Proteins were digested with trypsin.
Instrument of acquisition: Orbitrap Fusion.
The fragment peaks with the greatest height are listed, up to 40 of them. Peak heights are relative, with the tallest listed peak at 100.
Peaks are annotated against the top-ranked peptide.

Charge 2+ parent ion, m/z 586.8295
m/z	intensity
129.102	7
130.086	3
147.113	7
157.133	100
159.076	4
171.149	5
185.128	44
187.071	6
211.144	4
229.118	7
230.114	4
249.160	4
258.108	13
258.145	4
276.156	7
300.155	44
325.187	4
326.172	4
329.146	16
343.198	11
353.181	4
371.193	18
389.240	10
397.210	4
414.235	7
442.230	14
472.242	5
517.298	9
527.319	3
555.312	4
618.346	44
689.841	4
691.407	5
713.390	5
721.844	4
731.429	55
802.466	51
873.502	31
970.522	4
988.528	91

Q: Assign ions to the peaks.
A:
147.113  y1 +K
276.156  y2 +E
389.240  y3 +I
517.298  y4 +Q
618.346  y5 +T
731.429  y6 +L
802.466  y7 +A
873.502  y8 +A
988.528  y9 +D
185.128  b2 +AL
300.155  b3 +D
371.193  b4 +A
442.230  b5 +A
555.312  b6 +L
129.102  y1-H2O
130.086  y1-NH3
258.145  y2-H2O
970.522  y9-H2O
353.181  b4-H2O
157.133  a2
343.198  a4
414.235  a5
527.319  a6
159.076  DA-CO internal
187.071  DA internal
229.118  LD internal
230.114  TQ internal
258.108  DAA internal
472.242  TQIE internal

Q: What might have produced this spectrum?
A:
1) ALDAALTQIEK (high)